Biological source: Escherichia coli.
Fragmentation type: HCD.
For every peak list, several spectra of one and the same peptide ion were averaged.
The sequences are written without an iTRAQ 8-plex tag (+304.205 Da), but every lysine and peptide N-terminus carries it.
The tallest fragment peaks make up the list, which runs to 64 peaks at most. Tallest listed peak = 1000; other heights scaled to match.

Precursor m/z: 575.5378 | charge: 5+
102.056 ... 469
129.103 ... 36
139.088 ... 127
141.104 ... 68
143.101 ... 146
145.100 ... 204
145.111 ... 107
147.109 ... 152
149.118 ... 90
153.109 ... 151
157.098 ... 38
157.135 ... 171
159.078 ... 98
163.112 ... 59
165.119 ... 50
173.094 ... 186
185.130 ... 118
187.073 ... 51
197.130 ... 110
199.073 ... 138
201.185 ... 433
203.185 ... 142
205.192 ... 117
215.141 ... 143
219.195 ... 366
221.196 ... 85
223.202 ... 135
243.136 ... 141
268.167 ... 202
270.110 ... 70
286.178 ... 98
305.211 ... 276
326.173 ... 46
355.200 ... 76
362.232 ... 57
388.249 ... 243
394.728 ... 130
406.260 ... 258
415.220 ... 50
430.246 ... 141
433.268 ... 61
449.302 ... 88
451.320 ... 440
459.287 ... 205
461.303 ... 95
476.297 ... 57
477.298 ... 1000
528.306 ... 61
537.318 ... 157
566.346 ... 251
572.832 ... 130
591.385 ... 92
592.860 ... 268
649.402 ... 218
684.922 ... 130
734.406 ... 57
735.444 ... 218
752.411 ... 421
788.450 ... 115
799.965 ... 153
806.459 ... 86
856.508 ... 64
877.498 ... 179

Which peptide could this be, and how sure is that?
TAIESALTALETALKGEDK
Estimated probability: 99%

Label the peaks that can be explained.
451.320 y1
566.346 y2
752.411 y4
592.860 y5++
649.402 y6++
433.268 y6+++
684.922 y7++
735.444 y8++
799.965 y9++
856.508 y10++
406.260 b1
477.298 b2
806.459 b5
877.498 b6
734.406 y4-H2O
459.287 b2-H2O
788.450 b5-H2O
449.302 a2
145.100 internal-TA-CO
157.135 internal-AI-CO
159.078 internal-SA
173.094 internal-TA
185.130 internal-AI
187.073 internal-GE
197.130 internal-LT-H2O
215.141 internal-LT
243.136 internal-IE
268.167 internal-ALT-H2O
286.178 internal-ALT
415.220 internal-TALE
102.056 Imm-E
305.211 cleaved tag

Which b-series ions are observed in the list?
b1, b2, b5 and b6.

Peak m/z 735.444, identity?
It is y8++ at m/z 735.444: the last 8 residues (TALKGEDK), charge 2+.

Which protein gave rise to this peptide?
Chaperone protein DnaK (dnaK, P0A6Y8), residues 563 to 581.

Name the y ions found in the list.
y1, y2, y4, y5, y6, y7, y8, y9 and y10.